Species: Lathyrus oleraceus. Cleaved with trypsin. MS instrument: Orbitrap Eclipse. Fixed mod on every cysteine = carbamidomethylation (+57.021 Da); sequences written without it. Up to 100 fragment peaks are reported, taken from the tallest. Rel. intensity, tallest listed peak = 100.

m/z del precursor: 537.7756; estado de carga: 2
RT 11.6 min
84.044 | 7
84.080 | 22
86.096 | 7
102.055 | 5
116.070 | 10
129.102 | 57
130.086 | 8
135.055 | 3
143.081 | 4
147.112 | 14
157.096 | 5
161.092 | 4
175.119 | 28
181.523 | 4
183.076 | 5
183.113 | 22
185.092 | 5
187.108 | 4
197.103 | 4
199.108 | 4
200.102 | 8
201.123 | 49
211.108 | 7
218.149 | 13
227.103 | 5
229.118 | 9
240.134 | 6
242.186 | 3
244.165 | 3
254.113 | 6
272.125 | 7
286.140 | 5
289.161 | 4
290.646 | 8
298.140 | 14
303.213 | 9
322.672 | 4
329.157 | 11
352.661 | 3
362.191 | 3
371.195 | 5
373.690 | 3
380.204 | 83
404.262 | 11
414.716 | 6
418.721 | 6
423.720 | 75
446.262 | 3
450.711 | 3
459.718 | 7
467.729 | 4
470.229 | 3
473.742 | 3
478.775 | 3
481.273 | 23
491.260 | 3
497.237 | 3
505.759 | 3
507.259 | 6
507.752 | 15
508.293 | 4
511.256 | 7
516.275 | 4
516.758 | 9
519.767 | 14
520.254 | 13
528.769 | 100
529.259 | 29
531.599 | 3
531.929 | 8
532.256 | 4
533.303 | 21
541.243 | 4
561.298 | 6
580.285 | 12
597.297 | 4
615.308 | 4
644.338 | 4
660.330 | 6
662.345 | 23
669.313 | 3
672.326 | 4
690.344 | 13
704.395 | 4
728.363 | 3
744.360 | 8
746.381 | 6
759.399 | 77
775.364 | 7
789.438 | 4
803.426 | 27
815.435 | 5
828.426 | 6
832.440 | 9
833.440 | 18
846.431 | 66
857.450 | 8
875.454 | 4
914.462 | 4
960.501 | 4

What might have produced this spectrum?
EVSPEETKR
Conf.: confident, 99%

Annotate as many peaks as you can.
84.044 imm(E-H2O); 84.080 imm(K-NH3); 102.055 a1; 157.096 int SP-CO; 175.119 y1; 185.092 int SP; 187.108 int VS; 199.108 int PE-CO; 201.123 a2; 211.108 b2-H2O; 227.103 int PE; 229.118 b2; 298.140 b3-H2O; 303.213 y2; 322.672 y5-H2O++; 371.195 y6-H2O++; 380.204 y6++; 404.262 y3; 414.716 y7-H2O++; 423.720 y7++; 516.275 y4-NH3; 528.769 p-H2O++; 529.259 p-NH3++; 533.303 y4; 644.338 y5-H2O; 662.345 y5; 759.399 y6; 828.426 y7-H2O; 846.431 y7

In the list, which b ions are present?
b2.